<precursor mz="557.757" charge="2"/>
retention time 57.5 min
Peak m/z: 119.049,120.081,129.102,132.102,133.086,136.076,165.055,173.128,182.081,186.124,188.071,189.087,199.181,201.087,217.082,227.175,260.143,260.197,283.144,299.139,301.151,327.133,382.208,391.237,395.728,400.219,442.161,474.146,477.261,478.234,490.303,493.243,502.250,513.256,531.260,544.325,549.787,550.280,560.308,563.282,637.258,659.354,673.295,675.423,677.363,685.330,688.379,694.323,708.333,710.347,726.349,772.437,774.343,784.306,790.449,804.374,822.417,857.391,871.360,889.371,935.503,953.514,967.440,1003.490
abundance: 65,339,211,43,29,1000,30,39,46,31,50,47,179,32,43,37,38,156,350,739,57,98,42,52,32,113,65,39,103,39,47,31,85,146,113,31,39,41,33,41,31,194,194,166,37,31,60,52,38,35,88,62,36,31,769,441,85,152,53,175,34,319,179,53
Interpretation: FYDENDAKL, probability 0.99
Mods: none; Molecular formula: C50H71N11O18; Calculated monoisotopic mass: 1113.4979 Da; Explained intensity: 32%; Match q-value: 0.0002; Protein match: Calcium/calmodulin-dependent protein kinase type 1 (CAMK1, Q14012); Protein positions: 218-226; Measured neutral mass: 1113.499 Da; Stretches of unproven order: D3-E4, N5-A7
Fragment ions: 136.076 -> immonium Y, 804.374 -> y7, 283.144 -> a2, 120.081 -> immonium F, 967.440 -> y8, 260.197 -> y2, 132.102 -> y1, 474.146 -> internal DEND, 560.308 -> y5

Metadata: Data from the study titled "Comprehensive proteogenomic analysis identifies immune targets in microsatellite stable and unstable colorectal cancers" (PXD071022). The sample under study is from Homo sapiens. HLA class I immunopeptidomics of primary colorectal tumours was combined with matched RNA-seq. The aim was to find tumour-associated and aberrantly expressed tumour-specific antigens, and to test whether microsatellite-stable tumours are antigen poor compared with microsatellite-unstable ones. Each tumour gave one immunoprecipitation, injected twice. Recorded for this sample: material: primary tumor tissue (rectum); clinical group: rectum adenocarcinoma; extract: HLA class I peptides (W6/32 immunoprecipitation). Peptides analyzed as is, no protease digest. The experiment used Orbitrap Ascend as its mass spectrometer.